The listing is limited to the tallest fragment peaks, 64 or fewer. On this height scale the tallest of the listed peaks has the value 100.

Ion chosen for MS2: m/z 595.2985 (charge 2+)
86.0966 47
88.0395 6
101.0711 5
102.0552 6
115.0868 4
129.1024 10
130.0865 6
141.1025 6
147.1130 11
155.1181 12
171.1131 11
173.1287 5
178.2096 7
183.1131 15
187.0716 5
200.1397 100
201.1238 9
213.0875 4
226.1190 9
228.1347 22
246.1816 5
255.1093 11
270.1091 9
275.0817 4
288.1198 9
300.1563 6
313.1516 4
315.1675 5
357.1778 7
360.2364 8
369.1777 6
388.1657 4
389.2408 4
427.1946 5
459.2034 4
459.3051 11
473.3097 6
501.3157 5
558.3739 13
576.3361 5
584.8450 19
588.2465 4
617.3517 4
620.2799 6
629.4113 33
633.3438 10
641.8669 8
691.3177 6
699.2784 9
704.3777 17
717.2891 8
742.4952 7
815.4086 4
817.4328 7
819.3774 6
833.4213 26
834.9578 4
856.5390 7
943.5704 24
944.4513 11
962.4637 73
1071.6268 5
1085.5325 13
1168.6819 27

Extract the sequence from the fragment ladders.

Precursor at m/z 595.2985 and 2+, hence neutral mass 1188.582 Da.

With water plus a proton (19.018) as the starting point, the y ladder from the C-terminus reads:
y1 147.1130: +128.0952 = K
y2 246.1816: +99.0686 = V
y4 473.3097: +227.1281 = maybe A + R, or L/I + N, or Q + V; order not shown
y5 633.3438: +160.0341 = C(+57.02)
y6 704.3777: +71.0339 = A
y7 833.4213: +129.0436 = E
y8 962.4637: +129.0424 = E
How far from the last y ion to MH+? 227.13 = maybe A + R, or L/I + N, or Q + V; order not shown

The b ions, taken from the N-terminus, build up from a proton (1.007):
b2 228.1347: +227.1274 = maybe A + R, or L/I + N, or Q + V; order not shown
b3 357.1778: +129.0431 = E
b? 717.2891: +360.1113 = residues left unassigned

Partial sequence: [227.1274]EEAC(cam)[227.1281]VK.

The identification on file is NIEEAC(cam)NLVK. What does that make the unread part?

- NI: calculated 227.127, observed 227.1274
- NL: calculated 227.127, observed 227.1281
Whole peptide: calculated 1188.581 Da, measured 1188.582.

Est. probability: 99%
Peak labels: 86.0966 immonium L/I, 102.0552 immonium E, 129.1024 y1-H2O, 130.0865 y1-NH3, 147.1130 y1, 200.1397 a2, 228.1347 b2, 246.1816 y2, 275.0817 int(C(cam)N), 357.1778 b3, 388.1657 int(C(cam)NL), 459.2034 int(AC(cam)NL), 473.3097 y4, 633.3438 y5, 699.2784 b6-H2O, 704.3777 y6, 717.2891 b6, 815.4086 y7-H2O, 833.4213 y7, 962.4637 y8